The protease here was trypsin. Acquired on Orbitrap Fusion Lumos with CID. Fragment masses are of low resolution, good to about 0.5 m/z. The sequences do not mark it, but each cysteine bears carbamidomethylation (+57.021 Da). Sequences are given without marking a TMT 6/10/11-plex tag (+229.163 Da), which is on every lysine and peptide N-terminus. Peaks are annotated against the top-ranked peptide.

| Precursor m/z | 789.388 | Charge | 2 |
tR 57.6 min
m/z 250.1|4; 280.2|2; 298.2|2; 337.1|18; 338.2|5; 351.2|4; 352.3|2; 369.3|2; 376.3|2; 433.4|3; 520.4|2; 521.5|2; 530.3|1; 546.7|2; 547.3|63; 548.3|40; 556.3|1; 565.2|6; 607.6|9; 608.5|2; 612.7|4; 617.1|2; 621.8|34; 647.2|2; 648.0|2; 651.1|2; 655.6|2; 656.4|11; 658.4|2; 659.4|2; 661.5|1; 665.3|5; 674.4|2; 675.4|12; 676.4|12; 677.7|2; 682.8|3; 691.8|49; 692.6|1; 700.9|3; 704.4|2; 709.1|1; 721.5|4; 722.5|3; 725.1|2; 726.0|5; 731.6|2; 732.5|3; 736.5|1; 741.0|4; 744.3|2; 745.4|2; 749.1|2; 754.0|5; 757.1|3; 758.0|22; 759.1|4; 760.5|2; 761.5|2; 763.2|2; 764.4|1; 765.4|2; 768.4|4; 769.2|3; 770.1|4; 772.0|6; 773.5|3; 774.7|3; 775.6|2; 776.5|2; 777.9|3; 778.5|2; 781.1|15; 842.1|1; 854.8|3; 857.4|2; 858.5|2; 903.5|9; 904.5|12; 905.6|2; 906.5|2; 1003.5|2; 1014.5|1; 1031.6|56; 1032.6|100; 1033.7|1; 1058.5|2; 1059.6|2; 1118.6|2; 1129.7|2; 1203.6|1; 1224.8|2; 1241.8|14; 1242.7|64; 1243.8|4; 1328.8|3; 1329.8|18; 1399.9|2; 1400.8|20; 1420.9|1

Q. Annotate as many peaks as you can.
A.
- y(2)+, 250.1
- y(3)+, 337.1
- y(5)+ or b(3)+, 547.3
- y(6)+ or b(4)+, 675.4
- a(5)+, 760.5
- y(8)+ or b(6)+, 903.5
- a(7)+, 1003.5
- y(9)+ or b(7)+, 1031.6
- b(9)+, 1241.8
- b(10)+, 1328.8

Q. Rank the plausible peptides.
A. TSEQLDQPISAC
Match confidence: probable